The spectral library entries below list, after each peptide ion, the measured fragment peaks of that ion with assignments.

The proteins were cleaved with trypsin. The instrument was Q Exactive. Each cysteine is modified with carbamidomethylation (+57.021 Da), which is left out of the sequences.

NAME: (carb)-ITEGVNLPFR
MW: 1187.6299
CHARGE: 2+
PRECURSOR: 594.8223
"ProductMz","abundance","Ion"
"101.0716","5",""
"102.0553","11","Imm-E"
"104.0532","5",""
"110.0714","17",""
"113.0717","4",""
"120.0809","41","Imm-F"
"129.1023","100","a1"
"129.1129","3","Imm-R"
"130.0863","3",""
"136.0760","18",""
"141.0664","4",""
"147.1130","9",""
"155.0812","3",""
"157.0969","45","b1"
"159.0917","5",""
"175.1189","35","y1"
"185.0919","4",""
"185.1645","3",""
"187.0714","5","internal EG"
"187.1440","5",""
"197.1283","11",""
"199.1803","30",""
"201.1229","4",""
"203.1024","10","internal TE-CO"
"215.1395","9",""
"217.1335","27","internal PF-CO"
"226.1558","3",""
"227.1749","8",""
"231.0964","10","internal TE"
"240.1342","21","b2-H2O"
"243.1348","3",""
"245.1287","18","internal PF"
"254.1494","3",""
"258.1450","11","b2"
"288.1187","13","internal TEG"
"341.2197","3",""
"355.0703","4",""
"356.0707","5",""
"363.2013","4",""
"369.1771","9","b3-H2O"
"373.1857","17",""
"387.1878","5","b3"
"402.2118","17","y3-NH3"
"419.2386","38","y3"
"444.2082","5","b4"
"476.2832","14",""
"481.2773","19",""
"486.2686","6",""
"501.2269","4",""
"532.3245","13","y4"
"584.2672","3",""
"589.2746","3",""
"589.3658","26",""
"629.3470","3","y5-NH3"
"646.3676","36","y5"
"700.3995","3",""
"717.4253","40",""
"745.4338","12","y6"
"802.4574","59","y7"
"864.4927","26",""
"931.4976","27","y8"
"935.4714","5",""
"961.5458","39",""
"1032.5518","41","y9"
Assignment confidence: very likely

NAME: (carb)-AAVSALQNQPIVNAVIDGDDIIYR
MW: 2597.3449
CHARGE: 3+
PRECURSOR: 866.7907
"ProductMz","abundance","Ion"
"115.0505","34","b1"
"129.1022","4",""
"136.0757","4","Imm-Y"
"158.0925","6","a2"
"175.1189","17","y1"
"183.1494","6","internal PI-CO"
"186.0872","100","b2"
"211.1437","5","internal PI"
"214.1173","8","internal VN"
"226.0812","4",""
"240.1334","4",""
"242.1510","8","internal LQ"
"243.1086","8","internal QN"
"257.1600","23","a3"
"285.1557","86","b3"
"304.7229","4",""
"310.2094","6","internal PIV"
"338.1817","18","y2"
"354.1773","38","b4-H2O"
"371.1699","5",""
"372.1852","19","b4"
"424.2566","5","internal PIVN"
"425.2134","63","b5-H2O"
"443.2230","28","b5"
"451.2634","7","y3"
"495.2921","19","internal PIVNA"
"556.3062","20","b6"
"564.3480","18","y4"
"606.3240","6",""
"625.2989","5",""
"642.3126","7",""
"679.3735","26","y5"
"783.0512","5",""
"794.4124","5","y6"
"851.4255","62","y7"
"853.4355","5",""
"926.4711","7","b9"
"966.4478","65","y8"
"1079.5321","89","y9"
"1178.6088","32","y10"
"1249.6290","18","y11"
"1363.6895","37","y12"
"1364.6749","18",""
"1462.7278","17","y13"
"1672.8612","20","y15"
"1673.8788","23","y15 13C"
Assignment confidence: very likely